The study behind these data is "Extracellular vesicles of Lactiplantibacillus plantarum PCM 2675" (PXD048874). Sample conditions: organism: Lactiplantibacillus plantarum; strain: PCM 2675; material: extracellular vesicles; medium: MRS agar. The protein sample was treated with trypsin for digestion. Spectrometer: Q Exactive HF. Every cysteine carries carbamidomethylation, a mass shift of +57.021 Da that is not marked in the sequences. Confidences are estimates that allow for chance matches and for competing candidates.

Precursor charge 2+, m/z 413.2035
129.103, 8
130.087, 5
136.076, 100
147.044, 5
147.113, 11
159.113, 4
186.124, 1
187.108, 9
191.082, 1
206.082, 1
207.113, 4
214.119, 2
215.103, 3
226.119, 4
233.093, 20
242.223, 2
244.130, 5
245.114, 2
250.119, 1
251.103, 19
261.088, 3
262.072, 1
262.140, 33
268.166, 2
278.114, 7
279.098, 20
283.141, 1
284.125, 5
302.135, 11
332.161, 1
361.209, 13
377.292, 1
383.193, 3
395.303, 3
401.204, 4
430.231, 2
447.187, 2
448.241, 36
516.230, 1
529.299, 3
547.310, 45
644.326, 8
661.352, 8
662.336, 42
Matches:
- YN[+0.9840]VSVDK (95%)
Modified residues: deamidation on N2 | Formula: C36H56N8O14 | Calculated monoisotopic mass: 824.3916 Da | Backbone bonds with an ion: 6 of 6 | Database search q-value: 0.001 | Protein: Gamma-D-glutamyl-meso-diaminopimelate peptidase (LPJSA22_03060, A0A1E3KWC1) | Residues: 46-52 | Precursor neutral mass: 824.392 Da
Ion assignments:
- 136.076: Y immonium
- 547.310: y5
- 662.336: y6
- 448.241: y4
- 262.140: y2
- 279.098: b2
- 251.103: a2
- 361.209: y3
- 147.113: y1
- 302.135: internal N[+0.9840]VS
- 187.108: internal VS
- 644.326: y6-H2O
- 129.103: y1-H2O
- 244.130: y2-H2O
- 284.125: internal N[+0.9840]VS-H2O
- 130.087: y1-NH3
- 401.204: internal N[+0.9840]VSV
- 159.113: internal VS-CO
- 215.103: internal N[+0.9840]V
- 261.088: b2-H2O
- 529.299: y5-H2O
- 447.187: b4-H2O
- 430.231: y4-H2O
- 245.114: y2-NH3
- 262.072: b2-NH3